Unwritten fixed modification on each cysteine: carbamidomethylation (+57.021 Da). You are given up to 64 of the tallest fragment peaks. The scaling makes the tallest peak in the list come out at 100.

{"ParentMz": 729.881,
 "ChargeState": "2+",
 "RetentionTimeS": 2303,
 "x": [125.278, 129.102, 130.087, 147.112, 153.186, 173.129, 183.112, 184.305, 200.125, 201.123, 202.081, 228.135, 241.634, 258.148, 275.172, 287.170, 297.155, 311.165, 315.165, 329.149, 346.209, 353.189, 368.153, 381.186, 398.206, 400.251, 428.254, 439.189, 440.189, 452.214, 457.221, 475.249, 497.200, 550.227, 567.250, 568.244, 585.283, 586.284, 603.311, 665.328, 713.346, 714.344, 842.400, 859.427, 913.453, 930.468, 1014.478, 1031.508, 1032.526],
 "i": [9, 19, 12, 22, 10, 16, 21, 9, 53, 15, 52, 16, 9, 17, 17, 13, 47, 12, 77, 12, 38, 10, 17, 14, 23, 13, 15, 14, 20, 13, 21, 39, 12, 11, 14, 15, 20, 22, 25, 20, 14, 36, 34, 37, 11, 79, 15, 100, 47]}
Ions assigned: 147.112 -> y1 +K; 275.172 -> y2 +Q; 346.209 -> y3 +A; 475.249 -> y4 +E; 603.311 -> y5 +Q; 859.427 -> y7 +QQ; 930.468 -> y8 +A; 1031.508 -> y9 +T; 201.123 -> b2 +IS; 315.165 -> b3 +N; 428.254 -> b4 +L; 129.102 -> y1-18; 130.087 -> y1-17; 258.148 -> y2-17; 586.284 -> y5-17; 713.346 -> y6-18; 714.344 -> y6-17; 842.400 -> y7-17; 913.453 -> y8-17; 457.221 -> y8-17(2+); 1014.478 -> y9-17; 183.112 -> b2-18; 297.155 -> b3-18; 173.129 -> a2; 287.170 -> a3; 202.081 -> int(SN); 228.135 -> int(NL)
Leading candidate: ISNLTAQQQEAQK, probability 0.99
Molecular formula: C60H103N19O23 | Bond coverage: 10 of 12 | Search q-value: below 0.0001 | From protein: Peptidoglycan hydrolase PcsB (pcsB, A0A0H2ZQ76) | Protein positions: 41-53 | Species: Streptococcus pneumoniae

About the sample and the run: Species in the dataset: Streptococcus pneumoniae TIGR4 and Streptococcus pneumoniae D39. Recorded for this sample: strain: D39; genotype: wild type; material: cell lysate; extract: size-exclusion fractions 4-5, >10 kDa, SDS-PAGE band. The digesting enzyme was trypsin. Mass spectrometer: Q Exactive HF.